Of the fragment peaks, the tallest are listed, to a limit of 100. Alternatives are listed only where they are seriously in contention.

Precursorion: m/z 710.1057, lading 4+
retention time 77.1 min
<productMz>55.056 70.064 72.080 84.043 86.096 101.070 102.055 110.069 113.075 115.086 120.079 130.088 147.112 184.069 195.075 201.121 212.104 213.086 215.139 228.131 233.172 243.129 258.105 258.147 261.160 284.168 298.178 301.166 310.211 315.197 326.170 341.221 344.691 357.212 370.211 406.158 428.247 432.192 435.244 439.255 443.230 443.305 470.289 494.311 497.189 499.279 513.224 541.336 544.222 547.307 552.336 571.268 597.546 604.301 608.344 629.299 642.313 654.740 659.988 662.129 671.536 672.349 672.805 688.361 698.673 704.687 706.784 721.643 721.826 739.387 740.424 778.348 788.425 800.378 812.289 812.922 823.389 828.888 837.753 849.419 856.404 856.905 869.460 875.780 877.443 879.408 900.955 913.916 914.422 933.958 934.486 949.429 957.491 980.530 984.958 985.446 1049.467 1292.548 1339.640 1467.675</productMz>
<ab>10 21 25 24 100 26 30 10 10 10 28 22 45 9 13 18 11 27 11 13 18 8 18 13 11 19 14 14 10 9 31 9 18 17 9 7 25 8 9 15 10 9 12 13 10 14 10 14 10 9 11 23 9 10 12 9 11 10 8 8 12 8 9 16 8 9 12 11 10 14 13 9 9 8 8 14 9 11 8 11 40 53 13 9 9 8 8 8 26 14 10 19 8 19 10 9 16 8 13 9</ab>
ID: ISGLVAAQEAADPFEYC[Carbamidomethyl]DIVTTTTHK
How sure: highly likely, 90%
Modified residues: carbamidomethylation on C17 | Theoretical neutral mass: 2836.3589 Da | Precursor error: +12.2 ppm | Share of listed intensity explained: 46% | Cleavages seen: 13 of 25 | Protein: Serine hydroxymethyltransferase (L484_026837, W9RUJ2) | Observed mass: 2836.394 Da
What each peak is:
Imm-P	70.06
Imm-V	72.08
Imm-E-H2O	84.04
Imm-L/I	86.10
Imm-Q	101.07
Imm-E	102.06
Imm-H	110.07
Imm-F	120.08
y1-NH3+	130.09
y1+	147.11
b2+	201.12
AAD internal	258.11
b3+	258.15
y2+	284.17
y6++	344.69
SGLV internal	357.21
b5+	470.29
b6+	541.34
y14+++	571.27
y6+	688.36
b8+	740.42
PFEYC[Carbamidomethyl]D internal	812.29
y14++	856.40
y14++ isotope	856.91
b9+	869.46
y15++	913.92
y16++	949.43
y17++	984.96
y18++	1049.47
y12+	1467.68

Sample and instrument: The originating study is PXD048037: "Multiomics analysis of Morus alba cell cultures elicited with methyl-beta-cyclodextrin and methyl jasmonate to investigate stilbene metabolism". The material is from Morus alba. Experimental condition: material: suspension culture cells; extract: total protein, phenol extraction, tryptic digest. Protease: trypsin. MS/MS on 6550 iFunnel Q-TOF LC/MS, fragmentation by CID.